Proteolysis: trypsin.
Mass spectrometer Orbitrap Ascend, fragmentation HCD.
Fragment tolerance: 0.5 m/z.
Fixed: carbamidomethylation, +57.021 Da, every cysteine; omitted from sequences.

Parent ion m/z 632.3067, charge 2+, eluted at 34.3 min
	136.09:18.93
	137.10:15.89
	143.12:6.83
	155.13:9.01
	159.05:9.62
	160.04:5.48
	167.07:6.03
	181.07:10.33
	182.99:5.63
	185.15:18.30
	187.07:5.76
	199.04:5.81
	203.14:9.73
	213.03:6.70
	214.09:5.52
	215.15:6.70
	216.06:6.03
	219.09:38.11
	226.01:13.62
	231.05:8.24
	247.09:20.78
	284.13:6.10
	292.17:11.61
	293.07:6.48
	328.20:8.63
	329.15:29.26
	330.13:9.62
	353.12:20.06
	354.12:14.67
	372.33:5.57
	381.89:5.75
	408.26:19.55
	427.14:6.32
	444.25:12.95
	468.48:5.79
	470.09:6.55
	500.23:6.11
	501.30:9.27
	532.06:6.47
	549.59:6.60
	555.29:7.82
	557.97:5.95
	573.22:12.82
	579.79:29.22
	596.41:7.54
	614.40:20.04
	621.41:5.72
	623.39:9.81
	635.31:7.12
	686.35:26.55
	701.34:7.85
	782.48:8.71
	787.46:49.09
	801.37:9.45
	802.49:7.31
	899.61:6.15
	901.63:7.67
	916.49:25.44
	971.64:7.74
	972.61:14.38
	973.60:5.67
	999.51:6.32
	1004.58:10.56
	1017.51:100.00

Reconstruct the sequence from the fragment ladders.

The precursor is at m/z 632.3067, its charge is 2+, and its neutral mass is 1262.599 Da.

y ions in order from the C-terminus, measured from water plus a proton (19.018):
y? 185.15: +166.13 = a gap of unknown composition
y? 329.15: +144.00 = a gap, perhaps G + S
y? 444.25: +115.10 = D
y? 573.22: +128.97 = E
y? 686.35: +113.13 = L/I
y? 787.46: +101.11 = T
y? 916.49: +129.03 = E
y? 1017.51: +101.02 = T
Subtracting the last y ion from MH+: 246.10 = a gap, perhaps D + M, or F + V, or M(+15.99) + V

That gives [246.10]TETLED[144.00][166.13]; these steps do not settle the rest. Read L as L or I.

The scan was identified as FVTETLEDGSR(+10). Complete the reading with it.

- FV: calculated 246.137, observed 246.10
- GS: calculated 144.053, observed 144.00
- R(+10): calculated 166.109, observed 166.13
The whole peptide comes to 1262.602 Da, against 1262.599 measured.

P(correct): 99%
Peaks accounted for: 167.07 [y1-H2O]; 185.15 [y1]; 219.09 [a2]; 247.09 [b2]; 329.15 [y3]; 427.14 [y4-NH3]; 444.25 [y4]; 555.29 [y5-H2O]; 573.22 [y5]; 623.39 [precursor-H2O++]; 686.35 [y6]; 787.46 [y7]; 916.49 [y8]; 999.51 [y9-H2O]; 1017.51 [y9]